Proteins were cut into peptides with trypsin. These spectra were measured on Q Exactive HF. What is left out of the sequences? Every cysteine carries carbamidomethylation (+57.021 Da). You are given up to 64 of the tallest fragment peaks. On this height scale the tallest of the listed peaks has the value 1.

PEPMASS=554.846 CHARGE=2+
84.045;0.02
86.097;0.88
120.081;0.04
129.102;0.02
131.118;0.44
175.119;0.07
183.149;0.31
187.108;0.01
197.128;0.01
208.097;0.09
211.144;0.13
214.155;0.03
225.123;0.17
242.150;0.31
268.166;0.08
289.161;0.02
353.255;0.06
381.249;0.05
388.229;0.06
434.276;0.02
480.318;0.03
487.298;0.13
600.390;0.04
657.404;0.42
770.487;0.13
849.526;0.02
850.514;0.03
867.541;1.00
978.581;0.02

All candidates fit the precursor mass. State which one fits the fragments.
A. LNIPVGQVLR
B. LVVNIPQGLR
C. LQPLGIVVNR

Result: C, LQPLGIVVNR. Matched b and y ions by option: 1 for A, 1 for B and 9 for C.

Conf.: very strong, 99%
Interpreted peaks: 175.119 y1; 289.161 y2; 388.229 y3; 487.298 y4; 657.404 y6; 770.487 y7; 867.541 y8; 434.276 y8²⁺; 242.150 b2; 850.514 y8-NH3; 978.581 y9-NH3; 225.123 b2-NH3; 214.155 a2; 183.149 int. PL-CO; 211.144 int. PL; 268.166 int. PLG; 381.249 int. PLGI; 480.318 int. PLGIV; 84.045 Q-NH3 immonium; 86.097 L/I immonium